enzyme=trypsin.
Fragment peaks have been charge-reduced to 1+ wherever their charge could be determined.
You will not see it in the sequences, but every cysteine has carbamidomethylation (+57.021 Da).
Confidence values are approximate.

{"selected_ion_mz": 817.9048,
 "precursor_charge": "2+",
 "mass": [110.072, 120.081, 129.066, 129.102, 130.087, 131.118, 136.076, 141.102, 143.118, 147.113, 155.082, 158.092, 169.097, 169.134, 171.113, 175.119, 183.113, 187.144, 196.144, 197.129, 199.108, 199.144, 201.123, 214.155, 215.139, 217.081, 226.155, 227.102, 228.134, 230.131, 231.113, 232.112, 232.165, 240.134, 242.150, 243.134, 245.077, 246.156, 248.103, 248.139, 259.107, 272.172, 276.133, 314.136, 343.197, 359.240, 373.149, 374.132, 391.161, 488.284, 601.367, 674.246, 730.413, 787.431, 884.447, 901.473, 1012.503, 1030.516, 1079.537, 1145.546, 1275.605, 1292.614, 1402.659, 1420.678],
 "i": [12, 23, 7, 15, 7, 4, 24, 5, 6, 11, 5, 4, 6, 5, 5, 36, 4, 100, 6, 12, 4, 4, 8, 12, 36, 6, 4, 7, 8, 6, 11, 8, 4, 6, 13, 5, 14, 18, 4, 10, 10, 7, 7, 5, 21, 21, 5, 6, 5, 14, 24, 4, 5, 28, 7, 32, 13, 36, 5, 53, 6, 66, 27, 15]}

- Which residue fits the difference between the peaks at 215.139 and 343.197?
  Difference 128.058, in line with glutamine (Q) (residue mass 128.059).

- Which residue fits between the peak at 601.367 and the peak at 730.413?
  The residue matching the gap of 129.046 is glutamate (E), residue mass 129.043.

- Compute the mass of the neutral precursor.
  The neutral mass is 1633.795 Da, from (m/z − 1.00728) × 2.

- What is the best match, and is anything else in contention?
  TLQFDENGELEIAR, confident

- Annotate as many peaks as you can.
  imm. F = 120.081, y1-NH3 = 158.092, y1 = 175.119, a2 = 187.144, b2-H2O = 197.129, int LQ-CO = 214.155, b2 = 215.139, int DE-CO = 217.081, int LQ = 242.150, int EL = 243.134, int DE = 245.077, y2 = 246.156, int QF-CO = 248.139, int QF = 276.133, b3 = 343.197, y3 = 359.240, int QFD = 391.161, y4 = 488.284, y5 = 601.367, y6 = 730.413, y7 = 787.431, y8-NH3 = 884.447, y8 = 901.473, y9-H2O = 1012.503, y9 = 1030.516, y10 = 1145.546, y11 = 1292.614, y12-H2O = 1402.659, y12 = 1420.678